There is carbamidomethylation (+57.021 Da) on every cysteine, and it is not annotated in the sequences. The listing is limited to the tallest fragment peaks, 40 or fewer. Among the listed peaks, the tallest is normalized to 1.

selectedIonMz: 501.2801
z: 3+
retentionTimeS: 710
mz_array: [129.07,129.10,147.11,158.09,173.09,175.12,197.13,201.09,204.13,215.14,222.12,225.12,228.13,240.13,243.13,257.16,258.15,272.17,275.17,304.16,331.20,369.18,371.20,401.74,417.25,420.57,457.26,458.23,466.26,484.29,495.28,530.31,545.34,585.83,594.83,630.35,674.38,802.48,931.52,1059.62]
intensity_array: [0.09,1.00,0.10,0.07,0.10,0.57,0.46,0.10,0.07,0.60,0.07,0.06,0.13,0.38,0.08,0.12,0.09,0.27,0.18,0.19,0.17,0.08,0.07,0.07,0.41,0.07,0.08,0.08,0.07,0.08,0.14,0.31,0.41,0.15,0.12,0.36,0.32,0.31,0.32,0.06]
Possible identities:
1) KEAIVMLHYIER, probability 80%
2) EEVTQLKERLEK, probability 15%
Measured neutral mass: 1500.818 Da
Fragment assignments under the best match:
* 158.09 = y1-17
* 175.12 = y1
* 240.13 = b2-18
* 258.15 = b2
* 304.16 = y2
* 417.25 = y3
* 495.28 = precursor-18^3

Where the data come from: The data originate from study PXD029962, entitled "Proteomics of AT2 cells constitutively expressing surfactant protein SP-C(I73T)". Sample organism: Mus musculus. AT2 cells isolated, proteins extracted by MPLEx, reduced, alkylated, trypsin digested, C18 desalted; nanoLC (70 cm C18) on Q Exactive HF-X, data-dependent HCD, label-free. Conditions of this sample: strain: C57BL/6J; material: isolated lung alveolar type 2 cells; genotype: wild type (WT/CreERT). Peptides were generated by digestion with trypsin. Fragmentation by HCD.